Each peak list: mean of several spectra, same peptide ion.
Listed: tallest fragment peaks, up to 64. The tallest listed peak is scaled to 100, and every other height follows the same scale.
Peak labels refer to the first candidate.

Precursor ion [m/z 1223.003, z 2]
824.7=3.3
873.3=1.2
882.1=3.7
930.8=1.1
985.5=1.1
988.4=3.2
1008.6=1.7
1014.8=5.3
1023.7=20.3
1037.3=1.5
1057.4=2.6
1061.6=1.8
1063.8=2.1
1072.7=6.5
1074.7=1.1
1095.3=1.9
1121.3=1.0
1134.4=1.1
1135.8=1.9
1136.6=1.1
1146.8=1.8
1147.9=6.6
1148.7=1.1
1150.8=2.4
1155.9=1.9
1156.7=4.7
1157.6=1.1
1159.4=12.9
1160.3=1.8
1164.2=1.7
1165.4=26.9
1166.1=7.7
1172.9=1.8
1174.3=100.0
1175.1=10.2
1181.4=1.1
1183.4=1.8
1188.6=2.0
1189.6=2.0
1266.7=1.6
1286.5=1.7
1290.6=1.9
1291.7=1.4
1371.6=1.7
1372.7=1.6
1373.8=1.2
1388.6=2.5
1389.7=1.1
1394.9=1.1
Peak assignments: 1159.4: y9; 1388.6: y11 +ND; 1072.7: y18(2+); 1057.4: b9; 824.7: y14-H3PO4(2+); 882.1: y15-H3PO4(2+); 1023.7: y18-H3PO4(2+); 1174.3: p-H3PO4(2+); 1160.3: y9 iso1; 1389.7: y11 iso1
Likeliest peptide: WDAPDDELDNDNS[+79.9663]SARLFER (45%); or WDAPDDELDNDNSS[+79.9663]ARLFER (40%)
The fragments leave the site open.

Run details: Biological source: Plasmodium falciparum. Fragmentation by CID. Fragment m/z values are accurate only to about 0.5.